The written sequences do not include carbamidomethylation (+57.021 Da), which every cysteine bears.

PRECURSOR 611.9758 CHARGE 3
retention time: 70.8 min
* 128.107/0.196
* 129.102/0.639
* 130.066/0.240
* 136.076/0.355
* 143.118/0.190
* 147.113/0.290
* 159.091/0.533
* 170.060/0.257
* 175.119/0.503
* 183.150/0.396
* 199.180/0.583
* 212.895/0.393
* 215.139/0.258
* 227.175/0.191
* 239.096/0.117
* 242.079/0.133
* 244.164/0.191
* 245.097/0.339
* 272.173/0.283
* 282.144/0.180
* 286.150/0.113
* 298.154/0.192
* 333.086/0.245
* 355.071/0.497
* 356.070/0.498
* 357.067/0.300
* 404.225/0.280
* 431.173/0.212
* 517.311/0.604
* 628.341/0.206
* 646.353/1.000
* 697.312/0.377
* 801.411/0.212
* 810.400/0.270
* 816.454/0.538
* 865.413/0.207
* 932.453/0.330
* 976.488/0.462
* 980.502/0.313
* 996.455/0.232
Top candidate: WKPM[+15.9949]WLCGIELTQR
Posterior probability: 90%
Modifications: oxidation on M4; Chemical formula: C83H128N22O21S2; Error: -0.6 ppm; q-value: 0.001; Source protein: Glyoxylate reductase/hydroxypyruvate reductase (DPMN_168429, A0A9D4IZM8); Position in protein: 139-152; Protein's organism: Dreissena polymorpha; Residues whose order the peaks leave open: W1-L6, G8-I9, T12-Q13
Ion assignments: y_1 = 175.119, y_3 = 404.225, y_4 = 517.311, y_5 = 646.353, y_7 = 816.454, y_8 = 976.488, y_2-NH3 = 286.150, y_5-H2O = 628.341, b_2-NH3 = 298.154, int PM[+15.9949]W = 431.173, Imm-W = 159.091

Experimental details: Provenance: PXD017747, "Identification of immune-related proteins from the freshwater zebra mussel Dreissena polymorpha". Sample species: Dreissena polymorpha. Protease: trypsin. Note that the instrument was Q Exactive HF.